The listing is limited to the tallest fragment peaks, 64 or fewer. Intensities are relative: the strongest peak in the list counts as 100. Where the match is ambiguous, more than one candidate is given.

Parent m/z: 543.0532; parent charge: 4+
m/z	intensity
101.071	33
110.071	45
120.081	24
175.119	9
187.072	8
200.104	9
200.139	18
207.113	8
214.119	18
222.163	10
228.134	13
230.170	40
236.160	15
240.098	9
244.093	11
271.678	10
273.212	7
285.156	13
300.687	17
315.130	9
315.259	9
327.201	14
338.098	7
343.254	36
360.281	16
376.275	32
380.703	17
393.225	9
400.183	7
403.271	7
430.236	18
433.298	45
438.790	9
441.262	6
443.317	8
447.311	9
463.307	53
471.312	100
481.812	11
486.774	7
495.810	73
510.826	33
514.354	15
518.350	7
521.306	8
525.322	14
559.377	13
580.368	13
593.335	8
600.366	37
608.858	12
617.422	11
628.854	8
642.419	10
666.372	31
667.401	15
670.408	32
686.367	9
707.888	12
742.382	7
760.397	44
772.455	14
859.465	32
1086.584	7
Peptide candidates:
1) [TMT6plex]-LQAQQDAVNIVC[Carbamidomethyl]HSK[TMT6plex] - 99%
Molecular formula: C87[13C]8H159N25[15N]2O28S
Calculated mass: 2168.1778 Da
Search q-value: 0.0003
Species: Gallus gallus
Neutral mass: 2168.184 Da
What each peak is: 101.071 immonium Q, 110.071 immonium H, 187.072 DA internal, 200.104 QA internal, 200.139 NI-CO internal, 214.119 VN internal, 228.134 NI internal, 230.170 whole tag, 244.093 QD internal, 285.156 AVN internal, 300.687 y3++, 315.130 QDA internal, 315.259 a1+, 327.201 VNI internal, 343.254 b1+, 376.275 y1+, 380.703 y4++, 400.183 DAVN internal, 430.236 y5++, 443.317 a2+, 463.307 y2+, 471.312 b2+, 486.774 y6++, 514.354 a3+, 525.322 b3-NH3+, 593.335 y8++, 600.366 y3+, 628.854 y9++, 670.408 b4+, 686.367 y10++, 742.382 y4-H2O+, 760.397 y4+, 859.465 y5+, 1086.584 y7+

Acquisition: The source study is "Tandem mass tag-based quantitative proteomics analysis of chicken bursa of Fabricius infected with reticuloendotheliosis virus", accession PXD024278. Organism(s): Gallus gallus. The study examines how reticuloendotheliosis virus infection changes the proteome of the chicken bursa of Fabricius over time. Uninfected control chickens were compared with chickens 7, 14, 21 and 28 days after intraperitoneal infection, three chickens per group, using TMT labelling with all groups pooled in each multiplexed set. Recorded for this sample: strain: specific-pathogen-free chicken; material: bursa of Fabricius; fraction: 5. The protein sample was treated with trypsin for digestion. Instrument and fragmentation method: Q Exactive Plus, HCD.